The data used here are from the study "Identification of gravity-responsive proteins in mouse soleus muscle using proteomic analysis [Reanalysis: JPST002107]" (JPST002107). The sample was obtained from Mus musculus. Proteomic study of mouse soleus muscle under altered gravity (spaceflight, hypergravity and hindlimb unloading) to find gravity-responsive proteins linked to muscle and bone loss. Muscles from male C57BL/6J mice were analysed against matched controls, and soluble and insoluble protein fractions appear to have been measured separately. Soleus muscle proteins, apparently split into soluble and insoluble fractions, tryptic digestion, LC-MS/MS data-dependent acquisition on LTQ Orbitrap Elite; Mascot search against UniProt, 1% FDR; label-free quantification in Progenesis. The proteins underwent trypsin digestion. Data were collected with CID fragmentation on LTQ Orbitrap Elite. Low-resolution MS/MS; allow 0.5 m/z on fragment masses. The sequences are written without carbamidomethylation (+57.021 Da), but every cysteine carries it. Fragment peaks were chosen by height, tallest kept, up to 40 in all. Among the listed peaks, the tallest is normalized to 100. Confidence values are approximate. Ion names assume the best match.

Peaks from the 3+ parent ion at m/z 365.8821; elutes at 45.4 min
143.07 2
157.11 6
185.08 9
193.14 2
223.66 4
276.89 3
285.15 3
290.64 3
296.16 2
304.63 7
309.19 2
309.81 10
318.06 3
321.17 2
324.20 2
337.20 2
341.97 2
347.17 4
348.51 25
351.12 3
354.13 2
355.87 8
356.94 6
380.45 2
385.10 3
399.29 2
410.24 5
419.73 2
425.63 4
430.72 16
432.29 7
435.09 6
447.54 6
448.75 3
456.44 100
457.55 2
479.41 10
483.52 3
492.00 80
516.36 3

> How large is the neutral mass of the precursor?
Computed: 1094.624 Da. Method: (m/z − 1.00728) × 3.

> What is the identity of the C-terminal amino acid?
R, arginine.

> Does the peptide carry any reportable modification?
Negative.

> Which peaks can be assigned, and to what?
- 492.00: y10^2
- 456.44: y4 or b5

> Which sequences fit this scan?
1) LSLAAAISHGR	0.95

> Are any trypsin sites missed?
None present.

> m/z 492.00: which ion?
The ion y10^2 accounts for m/z 492.00: the last 10 residues (SLAAAISHGR), charge 2+.

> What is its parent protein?
Large ribosomal subunit protein bL17m (Mrpl17, Q9D8P4), residues 3 to 13.